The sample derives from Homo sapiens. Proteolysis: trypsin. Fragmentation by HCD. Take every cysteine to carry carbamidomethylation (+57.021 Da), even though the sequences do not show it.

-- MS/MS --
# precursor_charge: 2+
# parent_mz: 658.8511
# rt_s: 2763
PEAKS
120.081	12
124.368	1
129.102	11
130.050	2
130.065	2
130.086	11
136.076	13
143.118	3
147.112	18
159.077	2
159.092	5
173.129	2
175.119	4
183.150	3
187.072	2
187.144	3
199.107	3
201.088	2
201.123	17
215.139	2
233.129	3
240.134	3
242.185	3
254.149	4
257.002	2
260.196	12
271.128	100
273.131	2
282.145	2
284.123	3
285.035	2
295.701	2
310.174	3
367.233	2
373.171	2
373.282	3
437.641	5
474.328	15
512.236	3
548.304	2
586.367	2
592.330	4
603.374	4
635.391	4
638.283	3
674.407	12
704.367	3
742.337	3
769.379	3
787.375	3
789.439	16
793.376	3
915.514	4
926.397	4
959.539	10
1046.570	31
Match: [Acetyl]-DLSGLDAETLLK 0.99
Chemical formula: C57H97N13O22; Calculated monoisotopic mass: 1315.6871 Da; Matched intensity: 70%; Backbone bonds with an ion: 9 of 11; Protein match: Tyrosine-protein phosphatase non-receptor type 6 (PTPN6, P29350); Location: 8-19; Precursor neutral mass: 1315.688 Da
Ions assigned:
* 129.102 = y1-H2O
* 130.050 = a1
* 130.086 = y1-NH3
* 147.112 = y1
* 159.077 = DA-CO internal
* 173.129 = LS-CO internal
* 187.072 = DA internal
* 187.144 = TL-CO internal
* 201.088 = AE internal
* 201.123 = LS internal
* 215.139 = TL internal
* 242.185 = y2-H2O
* 260.196 = y2
* 271.128 = b2
* 373.171 = SGLD internal
* 373.282 = y3
* 474.328 = y4
* 603.374 = y5
* 674.407 = y6
* 789.439 = y7
* 959.539 = y9
* 1046.570 = y10